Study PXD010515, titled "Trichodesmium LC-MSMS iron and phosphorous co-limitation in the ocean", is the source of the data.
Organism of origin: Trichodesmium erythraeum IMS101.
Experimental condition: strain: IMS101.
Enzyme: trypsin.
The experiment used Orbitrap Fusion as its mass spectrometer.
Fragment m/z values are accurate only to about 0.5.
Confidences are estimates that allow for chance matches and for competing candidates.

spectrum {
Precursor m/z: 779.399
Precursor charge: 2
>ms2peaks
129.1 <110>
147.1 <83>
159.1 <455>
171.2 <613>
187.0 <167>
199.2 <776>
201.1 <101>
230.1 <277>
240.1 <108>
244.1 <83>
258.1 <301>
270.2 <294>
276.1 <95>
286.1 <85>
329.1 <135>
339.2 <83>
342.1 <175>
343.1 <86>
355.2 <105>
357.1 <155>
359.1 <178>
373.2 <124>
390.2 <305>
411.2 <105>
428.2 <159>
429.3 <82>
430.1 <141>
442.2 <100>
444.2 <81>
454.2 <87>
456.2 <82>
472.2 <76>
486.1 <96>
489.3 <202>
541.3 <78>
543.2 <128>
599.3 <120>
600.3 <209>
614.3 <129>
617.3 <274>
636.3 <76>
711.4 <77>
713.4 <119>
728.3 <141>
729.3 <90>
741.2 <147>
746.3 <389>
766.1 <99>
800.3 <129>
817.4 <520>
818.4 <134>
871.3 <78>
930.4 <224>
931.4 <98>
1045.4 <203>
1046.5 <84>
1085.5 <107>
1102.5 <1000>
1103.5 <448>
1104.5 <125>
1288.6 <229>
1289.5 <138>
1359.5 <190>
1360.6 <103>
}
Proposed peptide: VVAWGDLAEQVNEK, confident, 99%
Mods: none
Monoisotopic mass: 1556.7835 Da
Cleavages seen: 12 of 13
From protein: Single-strand binding protein/Primosomal replication protein n (Tery_3185, Q10ZL4)
Protein positions: 47-60
Organism: Trichodesmium erythraeum
Neutral mass: 1556.783 Da
Stretches of unproven order: none
Identified fragments:
ion	m/z
y1	147.1
y2	276.1
y3	390.2
y4	489.3
y5	617.3
y6	746.3
y7	817.4
y8	930.4
y9	1045.4
y10	1102.5
y11	1288.6
y12	1359.5
b2	199.2
b3	270.2
b4	456.2
b7	741.2
y1-H2O	129.1
y2-H2O	258.1
y3-NH3	373.2
y4-NH3	472.2
y5-H2O	599.3
y6-H2O	728.3
y7-NH3	800.3
y10-NH3	1085.5
a2	171.2
a4	428.2
a7	713.4
a6 or y5-NH3	600.3
imm. W	159.1
y7 13C	818.4
y8 13C	931.4
y9 13C	1046.5
y10 13C	1103.5
y11 13C	1289.5
y12 13C	1360.6